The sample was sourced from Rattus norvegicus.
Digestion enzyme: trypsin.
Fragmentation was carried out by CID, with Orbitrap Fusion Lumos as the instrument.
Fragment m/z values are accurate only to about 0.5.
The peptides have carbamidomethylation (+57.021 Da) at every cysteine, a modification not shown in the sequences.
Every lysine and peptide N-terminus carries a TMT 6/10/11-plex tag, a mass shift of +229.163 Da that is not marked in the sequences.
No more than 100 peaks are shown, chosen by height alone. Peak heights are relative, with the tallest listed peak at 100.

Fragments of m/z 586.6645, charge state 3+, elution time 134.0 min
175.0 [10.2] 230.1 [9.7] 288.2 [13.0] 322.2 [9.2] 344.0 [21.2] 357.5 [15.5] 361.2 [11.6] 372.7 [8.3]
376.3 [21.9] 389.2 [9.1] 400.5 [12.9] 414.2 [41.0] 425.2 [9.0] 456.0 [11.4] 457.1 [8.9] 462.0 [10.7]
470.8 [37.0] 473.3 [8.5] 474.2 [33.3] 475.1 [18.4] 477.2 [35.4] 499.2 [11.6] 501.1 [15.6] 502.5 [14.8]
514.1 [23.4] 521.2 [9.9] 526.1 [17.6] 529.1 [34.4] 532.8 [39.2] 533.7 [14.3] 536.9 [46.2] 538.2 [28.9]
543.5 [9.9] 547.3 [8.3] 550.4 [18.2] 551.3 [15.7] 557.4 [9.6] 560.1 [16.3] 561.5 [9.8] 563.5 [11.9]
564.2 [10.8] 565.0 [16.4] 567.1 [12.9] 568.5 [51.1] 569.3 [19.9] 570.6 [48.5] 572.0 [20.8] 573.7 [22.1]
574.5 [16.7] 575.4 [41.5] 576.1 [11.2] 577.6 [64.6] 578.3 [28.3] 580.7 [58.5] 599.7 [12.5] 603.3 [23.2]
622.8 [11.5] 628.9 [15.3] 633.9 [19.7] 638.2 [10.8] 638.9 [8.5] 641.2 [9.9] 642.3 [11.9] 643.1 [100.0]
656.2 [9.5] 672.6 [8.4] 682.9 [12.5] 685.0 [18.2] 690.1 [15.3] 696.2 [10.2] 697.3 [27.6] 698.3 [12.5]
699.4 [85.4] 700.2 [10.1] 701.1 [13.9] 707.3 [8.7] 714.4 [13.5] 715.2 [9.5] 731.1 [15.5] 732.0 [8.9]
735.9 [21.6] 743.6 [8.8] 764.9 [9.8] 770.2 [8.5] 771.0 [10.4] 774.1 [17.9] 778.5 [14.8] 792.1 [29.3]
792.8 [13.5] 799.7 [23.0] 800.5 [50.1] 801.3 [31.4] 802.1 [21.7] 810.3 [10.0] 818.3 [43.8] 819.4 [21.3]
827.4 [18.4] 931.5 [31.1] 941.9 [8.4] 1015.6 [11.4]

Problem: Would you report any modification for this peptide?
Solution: No reportable modification.

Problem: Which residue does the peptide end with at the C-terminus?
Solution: Residue: arginine (R).

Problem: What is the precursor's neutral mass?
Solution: That works out to 1756.972 Da: (m/z − 1.00728) × 3.

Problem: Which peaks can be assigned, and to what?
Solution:
ion	m/z
y1+	175.0
y2+	361.2
y3+	474.2
y4+	603.3
y6+	818.3
y7+	931.5
b3++	322.2
b4+	714.4
b5+	827.4
b5++	414.2
b6++	470.8
b8++	578.3
b9++	643.1
b10++	699.4
p-H2O+++	580.7
y6+ M+1	819.4

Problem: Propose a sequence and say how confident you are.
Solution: REQALLSQELWR
Confidence: very high, 99%

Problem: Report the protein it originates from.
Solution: Hydroxyproline dehydrogenase (Prodh2, Q2V057), residues 438 to 449.